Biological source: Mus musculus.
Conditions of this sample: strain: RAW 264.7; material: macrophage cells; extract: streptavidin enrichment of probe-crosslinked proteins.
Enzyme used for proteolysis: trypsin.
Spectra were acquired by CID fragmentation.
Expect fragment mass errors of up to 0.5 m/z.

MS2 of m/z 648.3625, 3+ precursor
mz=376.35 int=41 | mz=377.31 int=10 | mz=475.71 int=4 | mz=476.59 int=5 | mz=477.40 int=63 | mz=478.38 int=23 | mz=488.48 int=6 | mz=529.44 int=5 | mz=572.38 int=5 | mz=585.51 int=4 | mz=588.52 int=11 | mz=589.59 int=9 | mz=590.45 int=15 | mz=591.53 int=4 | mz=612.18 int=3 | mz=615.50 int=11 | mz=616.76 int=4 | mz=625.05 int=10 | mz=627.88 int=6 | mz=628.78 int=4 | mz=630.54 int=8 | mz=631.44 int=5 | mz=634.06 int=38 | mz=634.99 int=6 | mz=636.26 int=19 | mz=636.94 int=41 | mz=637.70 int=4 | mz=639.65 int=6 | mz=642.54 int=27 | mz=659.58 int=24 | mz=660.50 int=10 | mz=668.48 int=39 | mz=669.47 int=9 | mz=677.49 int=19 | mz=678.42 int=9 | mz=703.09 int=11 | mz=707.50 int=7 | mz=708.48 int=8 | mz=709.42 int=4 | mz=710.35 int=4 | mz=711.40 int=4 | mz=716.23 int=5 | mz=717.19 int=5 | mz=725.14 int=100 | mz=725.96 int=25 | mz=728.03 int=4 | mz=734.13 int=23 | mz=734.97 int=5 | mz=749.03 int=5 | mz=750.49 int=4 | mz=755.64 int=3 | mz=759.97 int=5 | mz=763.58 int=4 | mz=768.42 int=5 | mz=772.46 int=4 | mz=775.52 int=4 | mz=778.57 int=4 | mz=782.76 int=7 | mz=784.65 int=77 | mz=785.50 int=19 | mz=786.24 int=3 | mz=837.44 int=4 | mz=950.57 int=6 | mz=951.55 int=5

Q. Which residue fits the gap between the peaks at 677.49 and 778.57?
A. The separation is 101.08, consistent with threonine (T) at residue mass 101.05.

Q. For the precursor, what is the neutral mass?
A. 1942.066 Da = 3 × (m/z − 1.00728).

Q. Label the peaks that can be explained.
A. b11-H2O 2+ 725.14; b12 2+ 784.65; y2 477.40; y1 376.35; b10-H2O 2+ 668.48; b9 2+ 634.06; precursor-H2O 3+ 642.54; y4-H2O 659.58; b11 2+ 734.13; y2 M+1 478.38; y4 677.49; y3 590.45; y4-H2O M+1 660.50; b9-H2O 2+ 625.05; y1 M+1 377.31; y4 M+1 678.42; b6 950.57; b6 M+1 951.55; b5 837.44; y5 778.57; y3 M+1 591.53

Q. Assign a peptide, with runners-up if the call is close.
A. [+229.1629]-VETDYISQTSLTK[+229.1629]
ID confidence: 99%

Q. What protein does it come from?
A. Macrophage-expressed gene 1 protein (Mpeg1, A1L314), residues 252 to 264.

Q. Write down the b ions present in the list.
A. b5, b6, b9, b11 and b12.

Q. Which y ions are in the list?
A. y1, y2, y3, y4 and y5.

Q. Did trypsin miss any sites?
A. No, none.